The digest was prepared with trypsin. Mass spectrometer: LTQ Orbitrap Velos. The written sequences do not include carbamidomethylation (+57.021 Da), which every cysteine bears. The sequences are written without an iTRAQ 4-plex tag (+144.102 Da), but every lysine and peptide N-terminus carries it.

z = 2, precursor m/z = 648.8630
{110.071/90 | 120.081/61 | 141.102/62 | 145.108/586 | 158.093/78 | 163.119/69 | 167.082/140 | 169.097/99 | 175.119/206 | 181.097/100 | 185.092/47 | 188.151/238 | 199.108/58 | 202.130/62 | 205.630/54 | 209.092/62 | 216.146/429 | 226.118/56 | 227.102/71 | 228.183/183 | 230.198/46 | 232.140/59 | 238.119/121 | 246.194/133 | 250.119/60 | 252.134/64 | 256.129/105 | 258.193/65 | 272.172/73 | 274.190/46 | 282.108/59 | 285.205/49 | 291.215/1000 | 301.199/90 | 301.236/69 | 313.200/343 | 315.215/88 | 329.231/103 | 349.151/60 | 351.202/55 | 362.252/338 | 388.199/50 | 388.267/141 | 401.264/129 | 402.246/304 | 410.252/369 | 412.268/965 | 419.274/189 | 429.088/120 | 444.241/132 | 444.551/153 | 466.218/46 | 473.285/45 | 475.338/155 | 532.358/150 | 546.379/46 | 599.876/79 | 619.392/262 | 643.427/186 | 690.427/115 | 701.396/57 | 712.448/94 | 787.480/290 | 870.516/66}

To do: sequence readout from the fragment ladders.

At charge 2+, a precursor m/z of 648.8630 gives a neutral mass of 1295.711 Da.

y ladder (C-terminus first), start = water + proton (19.018):
y1 291.215: +272.197 = K(+144.10)
y2 419.274: +128.059 = Q
y3 532.358: +113.084 = L/I
y4 619.392: +87.034 = S
y5 690.427: +71.035 = A
y6 787.480: +97.053 = P
From the end of the y ladder to the whole peptide (MH+): 509.24 = a gap, left open

Reading from the N-terminal end, the b series starts at a proton (1.007):
b1 216.146: +215.139 = A with the terminal +144.10
b2 329.231: +113.085 = L/I

Given the precursor mass, the b ion at 329.231 and the y ion at 787.480 break bonds that are 181.02 apart: T(+79.97)

Result: ALT[Phospho]PASLQK, 1295.709 Da (calculated). The steps do not tell L from I, so the letters chosen there are not shown by the ladders.

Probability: 99%
Peaks accounted for: 141.102 = int(PA-CO), 145.108 = intact tag, 169.097 = int(PA), 188.151 = a1, 216.146 = b1, 238.119 = int(PAS-H2O), 256.129 = int(PAS), 274.190 = y1-NH3, 291.215 = y1, 301.236 = a2, 329.231 = b2, 401.264 = y2-H2O, 402.246 = y2-NH3, 412.268 = b3-H3PO4, 419.274 = y2, 532.358 = y3, 599.876 = precursor-H3PO4++, 619.392 = y4, 690.427 = y5, 787.480 = y6, 870.516 = y7-H3PO4